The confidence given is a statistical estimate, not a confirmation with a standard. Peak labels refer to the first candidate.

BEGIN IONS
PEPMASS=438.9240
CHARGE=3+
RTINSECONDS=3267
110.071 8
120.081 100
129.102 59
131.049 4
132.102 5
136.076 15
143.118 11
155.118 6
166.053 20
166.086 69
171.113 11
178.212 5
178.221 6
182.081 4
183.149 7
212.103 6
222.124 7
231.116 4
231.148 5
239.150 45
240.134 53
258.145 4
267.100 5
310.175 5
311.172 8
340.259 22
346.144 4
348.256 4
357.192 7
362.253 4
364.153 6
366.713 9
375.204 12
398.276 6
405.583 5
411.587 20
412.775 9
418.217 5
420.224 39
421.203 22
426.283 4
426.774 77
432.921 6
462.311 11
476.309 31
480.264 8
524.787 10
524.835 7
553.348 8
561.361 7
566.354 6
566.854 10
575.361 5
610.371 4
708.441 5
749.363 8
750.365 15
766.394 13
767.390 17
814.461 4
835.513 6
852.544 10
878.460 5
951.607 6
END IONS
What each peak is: 166.053 y1, 267.100 y2, 340.259 internal ILL, 346.144 y3-H2O, 362.253 b6++, 364.153 y3, 426.774 b7++, 432.921 p-H2O+++, 476.309 b8++, 524.835 b9++, 566.354 b10-H2O++, 575.361 b10++, 835.513 b7-NH3, 852.544 b7, 951.607 b8
Ranking:
1. RRILLAEVPTM[+15.9949], 0.99
Modifications: oxidation on M11
Chemical formula: C57H103N17O16S
Calculated monoisotopic mass: 1313.7489 Da
Mass error: +0.9 ppm
From protein: DNA-directed RNA polymerases I and III subunit RPAC1 (POLR1C, O15160)
Location: 77-87
Protein's organism: Homo sapiens
Precursor neutral mass: 1313.750 Da
Residues the ladder does not order: R1-A6

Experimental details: Derived from Homo sapiens. Conditions of this sample: extract: HLA-I bound peptides (immunoprecipitation). The samples were not digested with a protease. How were the spectra acquired? On Orbitrap Fusion Lumos, using HCD.